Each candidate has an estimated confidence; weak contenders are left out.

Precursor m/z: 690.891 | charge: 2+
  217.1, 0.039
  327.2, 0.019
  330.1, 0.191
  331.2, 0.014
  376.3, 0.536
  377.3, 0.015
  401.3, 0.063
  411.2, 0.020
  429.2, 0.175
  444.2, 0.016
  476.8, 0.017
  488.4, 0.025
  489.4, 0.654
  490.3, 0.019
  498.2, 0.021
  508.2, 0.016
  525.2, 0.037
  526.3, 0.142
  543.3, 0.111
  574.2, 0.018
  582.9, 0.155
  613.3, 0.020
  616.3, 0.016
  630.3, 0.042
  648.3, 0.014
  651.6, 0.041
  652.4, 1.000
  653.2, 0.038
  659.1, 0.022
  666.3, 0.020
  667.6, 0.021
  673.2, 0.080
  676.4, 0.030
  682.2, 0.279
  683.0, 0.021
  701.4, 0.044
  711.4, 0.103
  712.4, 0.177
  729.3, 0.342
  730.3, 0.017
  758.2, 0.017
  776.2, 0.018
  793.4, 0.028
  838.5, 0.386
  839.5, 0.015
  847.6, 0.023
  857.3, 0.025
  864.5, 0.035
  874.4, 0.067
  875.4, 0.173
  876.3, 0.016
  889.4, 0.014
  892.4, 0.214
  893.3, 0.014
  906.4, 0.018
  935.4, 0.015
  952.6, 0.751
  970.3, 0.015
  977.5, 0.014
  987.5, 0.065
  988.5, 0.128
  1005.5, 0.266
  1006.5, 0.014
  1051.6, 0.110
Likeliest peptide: SELVNWYLK(+229.16)
Match confidence: almost certain, 99%
Formula: C63[13C]4H102N13[15N]O17 | Species: Homo sapiens | Measured neutral mass: 1379.767 Da | Residues the ladder does not order: S1-E2
Peaks accounted for: 376.3 y1; 489.4 y2; 652.4 y3; 838.5 y4; 952.6 y5; 1051.6 y6; 582.9 y7^2+; 217.1 b2; 330.1 b3; 429.2 b4; 543.3 b5; 729.3 b6; 892.4 b7; 1005.5 b8; 525.2 b5-H2O; 711.4 b6-H2O; 712.4 b6-NH3; 874.4 b7-H2O; 875.4 b7-NH3; 987.5 b8-H2O; 988.5 b8-NH3; 401.3 a4; 701.4 a6; 864.5 a7; 526.3 y6^2+ or b5-NH3; 377.3 y1 M+1; 490.3 y2 M+1; 653.2 y3 M+1; 730.3 b6 M+1; 839.5 y4 M+1; 876.3 b7-NH3 M+1; 893.3 b7 M+1; 1006.5 b8 M+1

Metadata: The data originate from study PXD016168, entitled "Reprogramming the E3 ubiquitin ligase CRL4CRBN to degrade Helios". Species sampled: Homo sapiens. Conditions of this sample: run type: fraction series; strain: Jurkat; material: cells; health: T-cell acute lymphoblastic leukemia cell line; time: 4 hours; tmt channels: vehicle (DMSO) x3, ALV1 1 µM, ALV2 1 µM; fraction: 3. Cleavage enzyme: trypsin. Instrument and fragmentation method: Orbitrap Fusion Lumos, CID. Expect fragment mass errors of up to 0.5 m/z.